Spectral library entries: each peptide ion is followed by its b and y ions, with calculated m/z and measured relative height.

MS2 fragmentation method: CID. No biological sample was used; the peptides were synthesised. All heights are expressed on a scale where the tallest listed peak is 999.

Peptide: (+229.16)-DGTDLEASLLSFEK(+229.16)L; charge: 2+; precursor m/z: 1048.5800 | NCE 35
345.197 90 b1
402.219 30 b2
489.360 180 y2
503.266 50 b3
618.402 999 y3
683.395 10 y10++
731.377 130 b5
765.471 150 y4
852.503 420 y5
860.420 380 b6
931.457 220 b7
965.587 260 y6
983.033 250 b14++
1018.489 140 b8
1078.671 140 y7
1131.573 160 b9
1165.703 260 y8
1236.740 360 y9
1244.657 270 b10
1331.689 80 b11
1365.783 180 y10
1478.867 509 y11
1593.894 60 y12
1607.800 130 b13
1694.941 10 y13
1751.963 120 y14

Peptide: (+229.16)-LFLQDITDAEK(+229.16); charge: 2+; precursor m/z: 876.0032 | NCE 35
343.254 190 b1
376.276 250 y1
490.323 320 b2
505.318 80 y2
574.803 10 y8++
576.355 909 y3
603.407 260 b3
691.382 140 y4
731.465 260 b4
792.430 340 y5
846.492 999 b5
905.514 649 y6
959.576 240 b6
1020.541 330 y7
1060.624 90 b7
1148.600 200 y8
1175.651 909 b8
1246.688 100 b9
1261.684 240 y9
1375.731 190 b10
1408.752 310 y10

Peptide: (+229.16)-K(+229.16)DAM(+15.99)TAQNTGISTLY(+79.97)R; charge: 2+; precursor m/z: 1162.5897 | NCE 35
418.149 30 y2
531.233 80 y3
587.428 120 b1
632.280 30 y4
702.455 849 b2
719.312 120 y5
746.895 10 b10++
773.492 70 b3
811.866 10 y14++
832.396 30 y6
889.418 110 y7
897.477 10 b13++
920.528 50 b4
954.019 20 b14++
990.466 90 y8
1021.575 120 b5
1075.534 80 b15++
1092.612 110 b6
1104.509 999 y9
1220.671 60 b7
1303.604 130 y11
1334.714 60 b8
1404.652 70 y12
1435.762 40 b9
1492.783 20 b10
1551.687 30 y13
1605.867 160 b11
1622.724 340 y14
1692.899 20 b12
1737.751 60 y15
1793.947 80 b13
1907.031 20 b14

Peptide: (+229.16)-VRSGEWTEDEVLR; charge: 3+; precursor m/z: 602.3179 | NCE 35
175.119 30 y1
243.174 30 b2++
286.690 10 b3++
288.203 40 y2
315.200 20 b4++
329.239 20 b1
379.722 250 b5++
380.695 10 y6++
387.271 100 y3
472.761 40 b6++
485.340 10 b2
516.314 410 y4
523.285 70 b7++
524.259 20 y8++
572.372 30 b3
587.806 340 b8++
588.780 120 y9++
629.393 10 b4
631.341 150 y5
645.320 999 b9++
709.841 370 b10++
738.857 20 y12++
758.436 50 b5
759.375 420 b11++
760.384 140 y6
815.917 230 b12++
861.431 90 y7
944.515 10 b6
1047.510 80 y8

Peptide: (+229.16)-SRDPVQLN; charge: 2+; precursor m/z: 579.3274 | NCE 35
246.145 53 y2
317.202 13 b1
343.195 13 b4++
374.203 40 y3
392.729 67 b5++
421.230 40 y7++
456.759 573 b6++
473.303 80 b2
513.301 999 b7++
588.330 693 b3
685.383 27 b4
784.451 107 b5
841.453 13 y7
912.510 186 b6
1025.594 27 b7

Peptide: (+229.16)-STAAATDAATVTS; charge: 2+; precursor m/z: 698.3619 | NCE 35
407.214 333 y4
631.361 999 b5
918.473 333 b8
989.510 999 b9
1090.558 666 b10
1189.626 666 b11

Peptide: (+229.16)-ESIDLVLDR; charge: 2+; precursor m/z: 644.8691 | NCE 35
359.213 80 b1
403.230 20 y3
446.245 60 b2
502.298 30 y4
559.329 50 b3
615.382 999 y5
674.356 999 b4
730.409 50 y6
787.440 230 b5
843.493 40 y7
886.508 280 b6
930.525 160 y8
999.592 100 b7
1114.619 609 b8

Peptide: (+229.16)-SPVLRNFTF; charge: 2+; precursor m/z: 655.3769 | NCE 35
267.134 50 y2
317.202 390 b1
391.758 190 b5++
448.779 180 b6++
497.279 10 y8++
513.323 340 b3
522.314 200 b7++
528.245 20 y4
572.837 340 b8++
626.407 280 b4
684.346 60 y5
782.509 40 b5
797.430 60 y6
896.552 40 b6
993.552 999 y8
1043.620 30 b7
1144.668 10 b8

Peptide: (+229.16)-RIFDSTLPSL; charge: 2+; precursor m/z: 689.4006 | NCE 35
219.134 40 y2
316.187 500 y3
386.271 20 b1
424.745 20 b5++
429.271 40 y4
475.269 140 b6++
531.811 539 b7++
580.337 240 b8++
617.350 30 y6
623.853 380 b9++
646.424 40 b3
761.451 340 b4
848.483 20 b5
949.530 120 b6
1062.615 999 b7

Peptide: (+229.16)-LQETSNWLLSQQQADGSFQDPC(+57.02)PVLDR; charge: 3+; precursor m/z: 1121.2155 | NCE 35
343.254 30 b1
403.230 190 y3
471.313 20 b2
486.234 10 y8++
599.351 260 y5
600.355 120 b3
667.314 20 y11++
695.825 30 y12++
701.403 60 b4
753.338 20 y13++
759.382 40 y6
788.435 70 b5
852.886 100 y15++
856.435 789 y7
902.478 150 b6
916.915 80 y16++
971.461 999 y8
980.945 30 y17++
1024.461 270 y18++
1081.003 170 y19++
1088.557 350 b7
1099.520 729 y9
1137.545 20 y20++
1201.641 430 b8
1230.584 60 y21++
1246.589 310 y10
1287.606 50 y22++
1314.725 939 b9
1333.620 100 y11
1390.642 150 y12
1401.758 200 b10
1446.167 30 y25++
1505.669 190 y13
1529.816 150 b11
1576.706 100 y14
1657.875 120 b12
1704.765 20 y15
1785.933 80 b13
1832.823 10 y16
1856.970 50 b14
1960.882 10 y17
1971.997 40 b15

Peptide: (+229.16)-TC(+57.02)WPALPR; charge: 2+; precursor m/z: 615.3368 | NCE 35
175.119 20 y1
272.172 150 y2
331.218 140 b1
385.256 60 y3
456.293 30 y4
491.249 240 b2
553.346 579 y5
677.328 480 b3
739.425 270 y6
774.381 20 b4
845.418 589 b5
899.456 370 y7
958.502 999 b6
1055.555 70 b7